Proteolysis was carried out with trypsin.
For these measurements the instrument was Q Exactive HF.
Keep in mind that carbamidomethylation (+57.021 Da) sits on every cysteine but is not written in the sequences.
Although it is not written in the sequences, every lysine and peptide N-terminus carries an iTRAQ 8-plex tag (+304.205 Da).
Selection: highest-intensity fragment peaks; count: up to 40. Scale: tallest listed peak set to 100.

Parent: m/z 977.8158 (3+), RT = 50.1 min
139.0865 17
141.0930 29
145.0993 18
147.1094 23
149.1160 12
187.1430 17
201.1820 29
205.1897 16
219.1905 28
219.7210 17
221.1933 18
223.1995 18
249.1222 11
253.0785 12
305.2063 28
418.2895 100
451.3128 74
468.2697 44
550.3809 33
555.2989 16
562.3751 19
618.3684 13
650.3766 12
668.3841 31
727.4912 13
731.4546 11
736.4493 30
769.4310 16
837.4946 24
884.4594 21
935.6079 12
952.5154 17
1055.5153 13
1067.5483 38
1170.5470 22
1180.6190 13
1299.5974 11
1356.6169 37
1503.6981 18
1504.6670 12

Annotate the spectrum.
451.3128 -> y1 | 550.3809 -> y2 | 736.4493 -> y4 | 837.4946 -> y5 | 952.5154 -> y6 | 1067.5483 -> y7 | 1180.6190 -> y8 | 468.2697 -> b1 | 555.2989 -> b2 | 668.3841 -> b3 | 769.4310 -> b4 | 884.4594 -> b5 | 1055.5153 -> b7 | 1170.5470 -> b8 | 1299.5974 -> b9 | 1356.6169 -> b10 | 1503.6981 -> b11 | 650.3766 -> b3-H2O | 249.1222 -> int. FT

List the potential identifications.
YSITDGNDEGFFTIDDTGEVK [very strong]

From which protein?
Putative cadherin-23 (C7M84_001322, A0A423TU43), residues 272 to 292.